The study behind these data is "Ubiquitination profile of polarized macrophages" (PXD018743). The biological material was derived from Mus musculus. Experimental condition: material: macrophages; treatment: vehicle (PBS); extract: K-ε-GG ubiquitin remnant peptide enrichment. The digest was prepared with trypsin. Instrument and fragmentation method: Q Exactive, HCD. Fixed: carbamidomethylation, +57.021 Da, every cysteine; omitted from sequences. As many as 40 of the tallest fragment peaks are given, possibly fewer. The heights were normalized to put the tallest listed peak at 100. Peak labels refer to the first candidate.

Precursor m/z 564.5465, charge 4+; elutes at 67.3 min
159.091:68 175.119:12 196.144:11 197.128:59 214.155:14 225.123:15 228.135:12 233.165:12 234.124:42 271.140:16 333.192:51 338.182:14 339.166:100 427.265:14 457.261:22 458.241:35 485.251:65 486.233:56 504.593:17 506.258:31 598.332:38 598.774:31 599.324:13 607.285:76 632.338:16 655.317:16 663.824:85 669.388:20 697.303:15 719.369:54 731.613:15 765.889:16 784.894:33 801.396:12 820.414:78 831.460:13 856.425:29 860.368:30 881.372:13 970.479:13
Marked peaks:
m/z 333.192: y2
m/z 632.338: y5
m/z 719.369: y6
m/z 856.425: y7
m/z 970.479: y8
m/z 607.285: y10^2+
m/z 663.824: y11^2+
m/z 784.894: y12^2+
m/z 820.414: y13^2+
m/z 598.774: y10-NH3^2+
m/z 655.317: y11-NH3^2+
m/z 225.123: b2-NH3
m/z 338.182: b3-H2O
m/z 339.166: b3-NH3
m/z 485.251: b4-H2O
m/z 486.233: b4-NH3
m/z 598.332: b5-H2O
m/z 599.324: b5-NH3
m/z 214.155: a2
m/z 228.135: int LN
m/z 427.265: int LAK(+114.04)
m/z 159.091: imm. W
ID: QLNFLAK(+114.04)LNENHSGELWK (prob. 99%)
PTMs: a diglycine remnant of ubiquitin on K7 | Theoretical neutral mass: 2254.1495 Da | Precursor error: +3.3 ppm | Explained intensity: 69% | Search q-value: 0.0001 | Taxon: Mus musculus